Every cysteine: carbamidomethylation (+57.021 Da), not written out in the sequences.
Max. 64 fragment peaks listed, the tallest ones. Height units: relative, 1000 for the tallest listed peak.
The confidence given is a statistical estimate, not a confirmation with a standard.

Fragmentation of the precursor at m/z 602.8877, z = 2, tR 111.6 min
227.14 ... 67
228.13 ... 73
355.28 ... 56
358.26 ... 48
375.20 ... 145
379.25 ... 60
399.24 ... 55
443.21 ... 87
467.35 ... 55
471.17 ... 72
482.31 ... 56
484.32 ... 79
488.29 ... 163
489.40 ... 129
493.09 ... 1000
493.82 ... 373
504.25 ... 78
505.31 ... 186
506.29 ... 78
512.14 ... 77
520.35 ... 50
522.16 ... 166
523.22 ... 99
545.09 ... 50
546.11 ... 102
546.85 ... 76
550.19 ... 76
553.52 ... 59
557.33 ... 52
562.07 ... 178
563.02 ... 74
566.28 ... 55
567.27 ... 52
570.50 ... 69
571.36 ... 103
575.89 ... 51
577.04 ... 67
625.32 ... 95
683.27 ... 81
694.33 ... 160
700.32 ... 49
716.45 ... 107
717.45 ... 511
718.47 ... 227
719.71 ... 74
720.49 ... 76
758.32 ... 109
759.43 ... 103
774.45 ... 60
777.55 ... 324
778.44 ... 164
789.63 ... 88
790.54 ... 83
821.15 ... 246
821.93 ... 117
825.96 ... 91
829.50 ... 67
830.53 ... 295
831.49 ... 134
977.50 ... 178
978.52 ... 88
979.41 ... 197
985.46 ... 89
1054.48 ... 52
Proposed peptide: LNM(ox)ILVQILK(+4)
Estimated probability: 99%
PTMs: oxidation on M3 and a SILAC label on K10; Calculated monoisotopic mass: 1203.7563 Da; Mass error: +3.8 ppm; Share of listed intensity explained: 29%; Bond coverage: 5 of 9; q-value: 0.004; Protein: Exportin-1 (XPO1, O14980); Location: 130-139; Measured neutral mass: 1203.761 Da
Marked peaks:
b2: 228.13
b3: 375.20
b4-NH3: 471.17
b4 or y4-NH3: 488.29
y4: 505.31
y4 iso1: 506.29
b6-NH3: 683.27
b6: 700.32
y6: 717.45
y6 iso1: 718.47
y7: 830.53
y7 iso1: 831.49
y8: 977.50
y8 iso1: 978.52
b9: 1054.48

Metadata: Source organism: Homo sapiens. Conditions of this sample: strain: RPE-1; material: cell lysate; extract: GFP nanotrap immunoprecipitation; silac channels: GFP (light), GFP-SNX3 (medium), GFP-SNX12 (heavy). Digestion protease: trypsin. Acquired on LTQ Orbitrap Velos with CID. Fragment masses are of low resolution, good to about 0.5 m/z.